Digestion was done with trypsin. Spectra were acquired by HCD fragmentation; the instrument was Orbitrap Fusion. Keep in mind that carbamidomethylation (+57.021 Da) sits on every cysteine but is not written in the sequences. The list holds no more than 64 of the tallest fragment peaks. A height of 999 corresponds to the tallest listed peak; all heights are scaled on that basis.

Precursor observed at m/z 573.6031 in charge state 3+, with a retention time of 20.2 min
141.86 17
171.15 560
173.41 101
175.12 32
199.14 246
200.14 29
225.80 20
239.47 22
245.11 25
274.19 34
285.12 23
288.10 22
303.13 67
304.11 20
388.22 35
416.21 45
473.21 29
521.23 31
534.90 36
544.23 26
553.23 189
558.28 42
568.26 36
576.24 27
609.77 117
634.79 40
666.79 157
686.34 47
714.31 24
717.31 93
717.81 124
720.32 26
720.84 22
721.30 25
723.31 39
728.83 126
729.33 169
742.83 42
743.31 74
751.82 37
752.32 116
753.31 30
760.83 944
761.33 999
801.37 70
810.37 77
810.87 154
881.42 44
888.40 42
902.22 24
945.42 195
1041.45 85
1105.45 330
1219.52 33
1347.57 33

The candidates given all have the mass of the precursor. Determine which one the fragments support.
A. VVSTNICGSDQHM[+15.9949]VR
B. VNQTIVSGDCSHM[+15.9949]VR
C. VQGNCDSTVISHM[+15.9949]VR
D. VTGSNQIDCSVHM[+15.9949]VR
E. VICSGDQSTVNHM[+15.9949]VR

A, namely VVSTNICGSDQHM[+15.9949]VR. How many b and y ions match? 17 for A, 5 for B, 5 for C, 5 for D and 5 for E.

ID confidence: very high
Interpreted peaks: 171.15 [a2], 175.12 [y1], 199.14 [b2], 274.19 [y2], 285.12 [int(STN-H2O)], 303.13 [int(STN)], 416.21 [int(STNI)], 473.21 [y8++], 521.23 [y9-CH4SO++], 544.23 [y9-H2O++], 553.23 [y9++], 558.28 [y4], 609.77 [y10++], 634.79 [y11-CH4SO++], 666.79 [y11++], 686.34 [y5], 714.31 [b13-H2O++], 717.31 [y12++], 717.81 [y12++ M+1], 723.31 [b13++], 728.83 [y13-CH4SO++], 729.33 [y13-CH4SO++ M+1], 751.82 [y13-H2O++], 752.32 [y13-NH3++], 760.83 [y13++], 761.33 [y13++ M+1], 801.37 [y6], 810.37 [y14++], 881.42 [y8-CH4SO], 888.40 [y7], 945.42 [y8], 1041.45 [y9-CH4SO], 1105.45 [y9]